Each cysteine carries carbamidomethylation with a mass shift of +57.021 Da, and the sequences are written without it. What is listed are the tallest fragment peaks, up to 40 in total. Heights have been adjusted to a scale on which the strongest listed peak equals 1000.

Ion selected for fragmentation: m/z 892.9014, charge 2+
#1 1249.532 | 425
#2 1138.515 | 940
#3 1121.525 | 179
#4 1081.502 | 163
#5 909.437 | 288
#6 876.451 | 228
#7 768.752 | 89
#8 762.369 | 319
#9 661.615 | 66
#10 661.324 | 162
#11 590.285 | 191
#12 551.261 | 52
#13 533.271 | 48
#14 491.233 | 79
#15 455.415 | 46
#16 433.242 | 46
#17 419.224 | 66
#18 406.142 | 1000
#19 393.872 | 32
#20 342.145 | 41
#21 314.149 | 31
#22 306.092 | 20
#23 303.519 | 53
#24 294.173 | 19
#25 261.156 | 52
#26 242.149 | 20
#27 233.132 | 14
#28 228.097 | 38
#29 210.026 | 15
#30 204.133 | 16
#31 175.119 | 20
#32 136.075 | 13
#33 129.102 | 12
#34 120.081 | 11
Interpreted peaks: [(204.133, "y2 +GK"), (261.156, "y3 +G"), (419.224, "y5 +GT"), (533.271, "y6 +N"), (590.285, "y7 +G"), (661.324, "y8 +A"), (762.369, "y9 +T"), (909.437, "y10 +F"), (1081.502, "y12 +GD"), (1138.515, "y13 +G"), (406.142, "b3 +[Gln->pyro-Glu]-QFM[Oxidation]"), (129.102, "y1-H2O"), (1249.532, "y14-NH3"), (342.145, "b3-CH4SO"), (242.149, "internal IQ"), (120.081, "immonium F")]
Proposed peptide: [Gln->pyro-Glu]-QFM[Oxidation]IQGGDFTAGNGTGGK [99%]
Calculated mass: 1783.7835 Da
Mass error: +2.6 ppm
Matched intensity: 78%
Bond coverage: 11 of 17
Taxon: Chlamydomonas reinhardtii
Observed mass: 1783.788 Da

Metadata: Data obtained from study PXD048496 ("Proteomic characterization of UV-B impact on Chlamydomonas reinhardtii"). The sample originates from Chlamydomonas reinhardtii. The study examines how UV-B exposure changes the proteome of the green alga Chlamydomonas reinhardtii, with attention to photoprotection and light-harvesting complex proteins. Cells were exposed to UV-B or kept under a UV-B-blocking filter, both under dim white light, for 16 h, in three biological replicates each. Cells disrupted with glass beads; membrane-enriched pellet solubilized in SDS/Laemmli, stacked in NuPAGE gel, in-gel trypsin digestion; nanoLC-MS/MS on a C18 column with 120-min gradient, Q Exactive HF, label-free. Recorded for this sample: material: cells, membrane-enriched pellet; treatment: control (UV-B blocked); time: 16 h; medium: High Salt Medium. Digestion of the proteins employed trypsin. Measured on Q Exactive HF.